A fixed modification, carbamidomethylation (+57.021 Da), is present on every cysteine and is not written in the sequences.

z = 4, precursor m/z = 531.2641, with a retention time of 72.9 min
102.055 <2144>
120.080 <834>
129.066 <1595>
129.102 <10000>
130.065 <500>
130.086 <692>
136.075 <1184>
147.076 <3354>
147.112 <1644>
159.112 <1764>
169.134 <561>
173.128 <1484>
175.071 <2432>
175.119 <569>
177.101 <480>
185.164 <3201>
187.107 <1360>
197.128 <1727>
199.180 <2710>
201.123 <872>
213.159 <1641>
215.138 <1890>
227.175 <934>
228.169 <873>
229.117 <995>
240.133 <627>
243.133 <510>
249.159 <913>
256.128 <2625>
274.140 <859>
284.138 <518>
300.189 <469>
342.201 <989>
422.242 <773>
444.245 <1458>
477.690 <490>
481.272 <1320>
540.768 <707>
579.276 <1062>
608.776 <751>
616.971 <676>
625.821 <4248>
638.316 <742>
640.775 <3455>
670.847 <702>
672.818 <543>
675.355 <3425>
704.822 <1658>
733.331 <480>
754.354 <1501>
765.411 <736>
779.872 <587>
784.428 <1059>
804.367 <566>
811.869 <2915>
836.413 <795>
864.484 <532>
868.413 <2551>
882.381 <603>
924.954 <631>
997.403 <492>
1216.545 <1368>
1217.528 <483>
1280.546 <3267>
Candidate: SSVLLDVKPWDDETDM[Oxidation]KK (confidence 99%)
Formula: C92H148N22O33S | Monoisotopic mass: 2121.0300 Da | Precursor mass error: -1.3 ppm | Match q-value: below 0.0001 | Taxon: Marchantia polymorpha | Measured neutral mass: 2121.027 Da
Explained peaks:
mz,ion
102.06,immonium E
129.10,y1-H2O
130.09,y1-NH3
147.08,a2
147.11,y1
175.07,b2
256.13,b3-H2O
274.14,b3
300.19,internal SVL
342.20,internal LLD
422.24,y3
579.28,y14+++
608.78,y10-CH4SO++
616.97,y15+++
638.32,y5
640.78,y10++
704.82,y11++
754.35,y12++
779.87,y13-CH4SO++
811.87,y13++
836.41,y14-CH4SO++
868.41,y14++
882.38,y7
924.95,y15++
997.40,y8
1216.55,y10-CH4SO
1280.55,y10

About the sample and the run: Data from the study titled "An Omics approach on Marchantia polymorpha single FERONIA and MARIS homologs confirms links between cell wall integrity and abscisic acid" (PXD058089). The sample was prepared from Marchantia polymorpha. Recorded for this sample: run type: fraction series; material: thallus with rhizoids; pooled conditions: Tak-1, Tak-2, Mpfer-1, Mpmri-1; extract: strong cation exchange fractionation; fraction: SCX fraction 8. The sample was digested using trypsin. Fragment spectra were generated by HCD and measured on Q Exactive Plus.